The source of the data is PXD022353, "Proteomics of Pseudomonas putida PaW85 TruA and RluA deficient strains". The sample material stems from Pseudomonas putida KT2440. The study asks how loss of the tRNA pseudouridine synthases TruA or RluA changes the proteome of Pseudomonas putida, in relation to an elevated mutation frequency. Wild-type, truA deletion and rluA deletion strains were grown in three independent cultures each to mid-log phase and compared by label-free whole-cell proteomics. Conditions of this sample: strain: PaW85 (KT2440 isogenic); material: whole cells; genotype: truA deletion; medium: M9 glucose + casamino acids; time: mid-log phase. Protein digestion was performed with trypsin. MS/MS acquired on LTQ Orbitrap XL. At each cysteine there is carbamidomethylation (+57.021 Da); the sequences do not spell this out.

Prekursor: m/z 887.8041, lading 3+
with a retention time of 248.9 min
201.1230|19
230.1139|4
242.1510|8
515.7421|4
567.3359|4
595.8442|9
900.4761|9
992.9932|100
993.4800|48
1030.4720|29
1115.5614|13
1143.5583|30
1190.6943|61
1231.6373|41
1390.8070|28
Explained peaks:
567.3359: y10++
1190.6943: y11+
595.8442: y11++
1390.8070: y13+
201.1230: b2+
1030.4720: b9+
515.7421: b9++
1143.5583: b10+
242.1510: int. QI
Suggested sequence: SLTDEERAQIQSLGGLDKLIEAFK
Est. probability: 0.90
Alternative assignments: none found
PTMs: none | Chemical formula: C116H193N31O40 | Calculated monoisotopic mass: 2660.4021 Da | Intensity explained: 47% | Cleavages seen: 6 of 23 | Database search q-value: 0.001 | Protein: VWA domain-containing protein (PP_4574, Q88E92) | Residues: 92-115 | Organism: Pseudomonas putida | Residues the ladder does not order: S1-L2, T3-Q9, S12-L13, G15-K24